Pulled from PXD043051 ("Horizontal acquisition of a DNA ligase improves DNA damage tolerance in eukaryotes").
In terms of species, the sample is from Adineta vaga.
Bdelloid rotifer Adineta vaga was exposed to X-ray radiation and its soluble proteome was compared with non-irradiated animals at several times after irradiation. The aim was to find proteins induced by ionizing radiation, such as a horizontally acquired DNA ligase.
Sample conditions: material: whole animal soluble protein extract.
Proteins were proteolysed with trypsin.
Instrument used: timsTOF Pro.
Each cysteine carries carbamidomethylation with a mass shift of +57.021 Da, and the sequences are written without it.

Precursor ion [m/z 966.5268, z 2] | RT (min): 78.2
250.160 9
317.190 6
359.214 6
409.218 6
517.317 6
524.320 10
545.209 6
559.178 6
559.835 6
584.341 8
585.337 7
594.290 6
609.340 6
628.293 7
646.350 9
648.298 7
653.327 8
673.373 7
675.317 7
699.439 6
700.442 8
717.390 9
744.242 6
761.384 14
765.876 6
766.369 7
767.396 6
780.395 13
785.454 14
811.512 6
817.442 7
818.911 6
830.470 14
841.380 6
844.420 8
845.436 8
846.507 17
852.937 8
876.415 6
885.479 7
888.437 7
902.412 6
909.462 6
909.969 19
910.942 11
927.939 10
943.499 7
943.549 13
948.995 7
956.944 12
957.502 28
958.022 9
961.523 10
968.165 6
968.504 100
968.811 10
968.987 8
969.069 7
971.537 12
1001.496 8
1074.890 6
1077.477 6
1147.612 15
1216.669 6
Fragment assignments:
| m/z | ion |
|---|---|
| 317.190 | y3 +AAR |
| 646.350 | y6 +TDL |
| 717.390 | y7 +A |
| 830.470 | y8 +L |
| 943.549 | y9 +L |
| 648.298 | b5 |
| 761.384 | b6 +I |
| 876.415 | b7 +D |
| 957.502 | prec-H2O^2 |
| 958.022 | prec-NH3^2 |
Call: FKNEEIDILLATDLAAR
Match confidence: 0.65
Also possible: FKNEEIDILIATDLAAR, 0.35
Precursor neutral mass: 1931.039 Da